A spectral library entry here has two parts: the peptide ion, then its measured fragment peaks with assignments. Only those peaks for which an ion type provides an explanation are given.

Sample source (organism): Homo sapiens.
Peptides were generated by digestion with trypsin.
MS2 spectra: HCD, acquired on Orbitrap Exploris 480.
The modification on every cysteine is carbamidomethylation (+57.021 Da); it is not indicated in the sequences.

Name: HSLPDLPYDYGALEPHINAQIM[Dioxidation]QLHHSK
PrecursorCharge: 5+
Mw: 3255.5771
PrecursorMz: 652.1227
msms:
  110.071: 71  # H immonium
  136.076: 371  # Y immonium
  221.092: 48  # int(YG)
  225.098: 120  # b2
  233.128: 204  # int(PY-CO)
  234.145: 62  # y2
  235.119: 56  # int(PH)
  242.150: 61  # int(QI)
  243.134: 42  # int(LE)
  251.103: 256  # int(YD-CO)
  261.123: 80  # int(PY)
  279.098: 126  # int(YD)
  292.129: 43  # int(YGA)
  320.172: 36  # b3-H2O
  326.171: 42  # int(LPD)
  332.176: 40  # b6++
  336.119: 83  # int(DYG)
  338.182: 170  # b3
  371.204: 79  # y3
  376.150: 388  # int(PYD)
  380.703: 93  # b7++
  407.156: 80  # int(DYGA)
  508.261: 56  # y4
  513.264: 22  # y8++
  519.748: 39  # b9++
  532.252: 59  # b5-H2O
  539.213: 31  # int(PYDY)
  550.262: 574  # b5
  562.623: 187  # y14+++
  562.957: 217  # y14+++ isotope
  621.347: 39  # y5
  635.351: 103  # a6
  643.331: 42  # y16+++
  643.665: 59  # y16+++ isotope
  645.338: 212  # b6-H2O
  661.339: 23  # int(PHINAQ)
  663.346: 1000  # b6
  667.010: 47  # y17+++
  667.272: 50  # int(PYDYGA)
  667.345: 72  # y17+++ isotope
  669.833: 22  # y11++
  686.018: 328  # y18+++
  726.374: 75  # y12++
  740.372: 192  # y19+++
  749.404: 38  # y6
  778.714: 157  # y20+++
  794.904: 79  # y13++
  833.068: 104  # y21+++
  834.422: 35  # y14-H2O++
  834.925: 52  # y14-NH3++
  843.430: 589  # y14++
  865.419: 140  # y22+++
  898.948: 71  # y15-H2O++
  907.951: 130  # y15++
  912.436: 57  # y7
  923.463: 30  # b8
  964.493: 175  # y16++
  1000.012: 65  # y17++
  1000.514: 91  # y17++ isotope
  1025.521: 28  # y8
  1028.523: 259  # y18++
  1038.488: 117  # b9
  1110.054: 101  # y19++
  1153.578: 30  # y9
  1167.569: 106  # y20++
  1249.104: 26  # y21++
  1338.655: 38  # y11
Confidence: 90%